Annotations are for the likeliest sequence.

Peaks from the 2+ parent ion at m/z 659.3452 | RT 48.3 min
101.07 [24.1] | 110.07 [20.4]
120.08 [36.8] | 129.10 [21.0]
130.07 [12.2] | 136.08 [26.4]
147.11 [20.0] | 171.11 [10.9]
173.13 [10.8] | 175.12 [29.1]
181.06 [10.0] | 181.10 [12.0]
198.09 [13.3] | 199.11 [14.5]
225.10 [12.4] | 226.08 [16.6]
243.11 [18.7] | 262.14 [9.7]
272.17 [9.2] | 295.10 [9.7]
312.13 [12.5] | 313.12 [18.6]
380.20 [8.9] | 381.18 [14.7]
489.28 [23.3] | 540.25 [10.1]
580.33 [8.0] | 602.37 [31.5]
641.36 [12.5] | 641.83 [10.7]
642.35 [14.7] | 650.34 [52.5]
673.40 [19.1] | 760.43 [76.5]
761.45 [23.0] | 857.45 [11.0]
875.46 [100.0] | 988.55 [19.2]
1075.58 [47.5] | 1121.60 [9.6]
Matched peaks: 101.07 is a1 | 175.12 is y1 | 225.10 is b2-H2O | 226.08 is b2-NH3 | 243.11 is b2 | 312.13 is b3-H2O | 313.12 is b3-NH3 | 489.28 is y4 | 540.25 is b5-H2O | 602.37 is y5 | 650.34 is parent-H2O²⁺ | 673.40 is y6 | 760.43 is y7 | 857.45 is y8-H2O | 875.46 is y8 | 988.55 is y9 | 1075.58 is y10
Top hit: QNSLDSALNSIR
Chance of being right: 99%
Modified residues: none
Chemical formula: C53H92N18O21
Error: +5.6 ppm
Cleavages seen: 8 of 11
Protein match: Sigma-like sequence protein 1, mitochondrial (SLS1, P42900)
Protein positions: 85-96
Species: Saccharomyces cerevisiae
Neutral mass: 1316.676 Da

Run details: The biological material was derived from Saccharomyces cerevisiae. Sample conditions: material: mitochondria; genotype: fmp40 deletion; method: Orbitrap Exploris 480, DDA positive mode. Proteolytic enzyme: trypsin. The method of fragmentation was HCD.